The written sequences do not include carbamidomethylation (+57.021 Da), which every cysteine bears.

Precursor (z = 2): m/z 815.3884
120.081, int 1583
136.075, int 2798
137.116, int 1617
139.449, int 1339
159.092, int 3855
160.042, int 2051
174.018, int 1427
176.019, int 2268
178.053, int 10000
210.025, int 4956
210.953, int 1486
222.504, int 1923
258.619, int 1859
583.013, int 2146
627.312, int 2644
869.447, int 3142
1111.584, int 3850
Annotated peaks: y6 = 627.312, y8 = 869.447, y10 = 1111.584, y1-H2O = 137.116, Imm-W = 159.092
Best candidate: MSGGWELELNGTEAK[+8.0142]
Estimated confidence: about even, 60%

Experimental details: This sample is of Homo sapiens origin. Sample conditions: strain: HEK293; material: cells; extract: streptavidin pulldown; silac mix: light naive cells vs heavy SBP-tagged eIF4A1-expressing cells. Enzymatic digestion was performed using trypsin. Spectra were acquired on Q Exactive.